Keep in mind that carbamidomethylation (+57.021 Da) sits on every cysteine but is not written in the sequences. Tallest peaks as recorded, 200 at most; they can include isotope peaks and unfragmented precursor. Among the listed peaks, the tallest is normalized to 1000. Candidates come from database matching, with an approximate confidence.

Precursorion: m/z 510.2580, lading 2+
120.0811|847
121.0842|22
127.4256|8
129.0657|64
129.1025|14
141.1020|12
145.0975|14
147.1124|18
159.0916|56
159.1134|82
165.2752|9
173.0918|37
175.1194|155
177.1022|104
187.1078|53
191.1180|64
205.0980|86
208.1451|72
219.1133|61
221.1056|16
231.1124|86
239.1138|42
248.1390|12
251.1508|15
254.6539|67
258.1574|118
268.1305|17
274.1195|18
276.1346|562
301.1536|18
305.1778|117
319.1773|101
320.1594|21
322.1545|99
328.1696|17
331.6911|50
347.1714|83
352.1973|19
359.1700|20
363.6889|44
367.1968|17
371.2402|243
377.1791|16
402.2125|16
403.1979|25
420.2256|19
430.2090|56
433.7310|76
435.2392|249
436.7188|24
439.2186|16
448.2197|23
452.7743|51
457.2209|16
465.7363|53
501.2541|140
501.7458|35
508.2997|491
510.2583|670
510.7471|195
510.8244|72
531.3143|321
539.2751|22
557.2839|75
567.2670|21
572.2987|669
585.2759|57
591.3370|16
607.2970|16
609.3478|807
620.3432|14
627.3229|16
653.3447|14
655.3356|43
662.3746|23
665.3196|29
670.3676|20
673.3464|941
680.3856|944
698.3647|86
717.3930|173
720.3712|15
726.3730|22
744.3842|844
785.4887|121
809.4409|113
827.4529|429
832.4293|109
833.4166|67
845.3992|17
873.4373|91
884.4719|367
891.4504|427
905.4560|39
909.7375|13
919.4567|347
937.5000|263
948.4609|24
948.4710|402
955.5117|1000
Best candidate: AGFATHLM(+15.99)R 0.99
Mass error: -0.4 ppm; Observed mass: 1018.501 Da; Order not shown by the fragments: none
Matched peaks:
ion	m/z
y1	175.1194
y2	322.1545
y3	435.2392
y4	572.2987
y5	673.3464
y6	744.3842
y7	891.4504
y8	948.4710
b2	129.0657
b3	276.1346
b4	347.1714
b5	448.2197
b6	585.2759
b7	698.3647
b8	845.3992
y2-64	258.1574
y3-64	371.2402
y4-64	508.2997
y5-64	609.3478
y5-18	655.3356
y5-18^2	328.1696
y6-64	680.3856
y6-18	726.3730
y6-18^2	363.6889
y7-64	827.4529
y7-18	873.4373
y8-64	884.4719
y8-18^2	465.7363
b5-18	430.2090
b6-18	567.2670
a3	248.1390
a4	319.1773
a5	420.2256
a6	557.2839
a7	670.3676
prec-18^2	501.2541
prec-17^2	501.7458
prec^2	510.2583
AT-28 internal	145.0975
AT internal	173.0918
GF-28 internal	177.1022
FA-28 internal	191.1180
GF internal	205.0980
FA internal	219.1133
TH-18 internal	221.1056
TH internal	239.1138
HL internal	251.1508
FAT internal	320.1594
THL internal	352.1973
FATH internal	457.2209
immonium F	120.0811
immonium F 13C	121.0842

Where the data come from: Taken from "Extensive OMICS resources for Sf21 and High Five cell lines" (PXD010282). Organisms in this study: Spodoptera frugiperda and Trichoplusia ni. Sample details: strain: High Five; material: cells; extract: tryptic peptides, high pH reversed-phase prefractionated; method: MaxQuant Andromeda peak list, HCD FTMS. Digestion enzyme: trypsin. Multiply charged fragments may be listed at their singly charged m/z, since the data were charge-deconvoluted.